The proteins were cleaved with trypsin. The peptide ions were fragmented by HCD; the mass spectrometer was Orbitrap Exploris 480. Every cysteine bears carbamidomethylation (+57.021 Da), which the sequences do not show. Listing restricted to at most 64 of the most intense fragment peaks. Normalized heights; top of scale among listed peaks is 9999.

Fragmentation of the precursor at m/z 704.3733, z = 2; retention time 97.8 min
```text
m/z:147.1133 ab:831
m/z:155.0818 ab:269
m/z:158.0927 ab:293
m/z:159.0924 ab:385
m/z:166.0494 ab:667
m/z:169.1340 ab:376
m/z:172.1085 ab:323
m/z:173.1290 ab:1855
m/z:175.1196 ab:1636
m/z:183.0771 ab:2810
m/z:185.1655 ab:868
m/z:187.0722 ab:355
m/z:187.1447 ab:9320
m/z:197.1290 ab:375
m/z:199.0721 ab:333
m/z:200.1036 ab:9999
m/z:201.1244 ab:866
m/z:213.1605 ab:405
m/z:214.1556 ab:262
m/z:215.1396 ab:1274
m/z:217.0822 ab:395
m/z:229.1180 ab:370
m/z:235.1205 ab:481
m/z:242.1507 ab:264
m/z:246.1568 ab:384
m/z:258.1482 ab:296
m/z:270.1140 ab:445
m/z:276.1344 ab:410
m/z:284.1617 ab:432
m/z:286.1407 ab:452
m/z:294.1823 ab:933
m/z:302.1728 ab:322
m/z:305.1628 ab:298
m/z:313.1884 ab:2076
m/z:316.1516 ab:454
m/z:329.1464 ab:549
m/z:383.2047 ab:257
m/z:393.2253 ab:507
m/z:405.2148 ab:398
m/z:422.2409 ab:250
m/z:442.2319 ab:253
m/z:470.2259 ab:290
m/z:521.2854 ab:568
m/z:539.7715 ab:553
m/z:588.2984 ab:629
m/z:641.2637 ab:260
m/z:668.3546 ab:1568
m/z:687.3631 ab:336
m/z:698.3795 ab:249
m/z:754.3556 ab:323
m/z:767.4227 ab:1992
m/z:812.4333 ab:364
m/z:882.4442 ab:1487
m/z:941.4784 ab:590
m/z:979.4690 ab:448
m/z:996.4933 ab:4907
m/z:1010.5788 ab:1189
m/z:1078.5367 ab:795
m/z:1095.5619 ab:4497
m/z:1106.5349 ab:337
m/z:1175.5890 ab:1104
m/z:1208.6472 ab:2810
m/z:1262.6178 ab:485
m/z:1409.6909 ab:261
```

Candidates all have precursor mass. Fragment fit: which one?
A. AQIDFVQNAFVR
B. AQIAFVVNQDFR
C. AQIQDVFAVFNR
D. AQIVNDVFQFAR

Answer: D

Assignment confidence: very high, 99%
Ions assigned:
- 200.1036: b(2)
- 996.4933: y(8)
- 1095.5619: y(9)
- 183.0771: b(2)-NH3
- 1208.6472: y(10)
- 313.1884: b(3)
- 767.4227: y(6)
- 175.1196: y(1)
- 668.3546: y(5)
- 882.4442: y(7)
- 185.1655: int. IV-CO
- 1078.5367: y(9)-NH3
- 521.2854: y(4)
- 539.7715: y(9)-NH3(2+)
- 329.1464: int. VND
- 393.2253: y(3)
- 979.4690: y(8)-NH3
- 276.1344: int. FQ
- 213.1605: int. IV
- 246.1568: y(2)
- 172.1085: a(2)
- 158.0927: y(1)-NH3
- 242.1507: int. QI
- 214.1556: int. QI-CO
- 442.2319: int. IVND